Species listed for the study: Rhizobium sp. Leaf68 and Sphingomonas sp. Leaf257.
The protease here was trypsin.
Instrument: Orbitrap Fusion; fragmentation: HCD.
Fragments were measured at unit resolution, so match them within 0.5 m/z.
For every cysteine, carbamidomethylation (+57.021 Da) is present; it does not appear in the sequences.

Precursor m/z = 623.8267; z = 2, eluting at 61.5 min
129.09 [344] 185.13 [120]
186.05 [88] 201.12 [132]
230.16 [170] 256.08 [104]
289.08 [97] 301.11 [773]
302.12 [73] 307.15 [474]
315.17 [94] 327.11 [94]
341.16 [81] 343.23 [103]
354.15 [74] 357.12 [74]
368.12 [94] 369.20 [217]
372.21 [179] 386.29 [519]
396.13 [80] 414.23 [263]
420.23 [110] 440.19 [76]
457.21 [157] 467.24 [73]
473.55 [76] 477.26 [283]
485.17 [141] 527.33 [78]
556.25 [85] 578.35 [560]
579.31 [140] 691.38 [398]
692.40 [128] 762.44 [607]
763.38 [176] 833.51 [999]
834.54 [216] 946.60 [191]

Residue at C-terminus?
K, lysine.

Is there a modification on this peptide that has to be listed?
No, none to report.

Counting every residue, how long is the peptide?
13 residues in total.

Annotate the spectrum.
ion	m/z
y2 +CK	307.15
y3 +I	420.23
y4 +G	477.26
y5 +T	578.35
y6 +L	691.38
y7 +A	762.44
y8 +A	833.51
y9 +I	946.60
b2 +AG	129.09
b4 +GD	301.11
b5 +I	414.23
b6 +A	485.17
b7 +A	556.25
y2-H2O	289.08
b5-H2O	396.13
b6-H2O	467.24
a5	386.29
a6	457.21
y5+i	579.31
y6+i	692.40
y7+i	763.38
y8+i	834.54

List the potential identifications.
{"AGGDIAALTGICK": "99%"}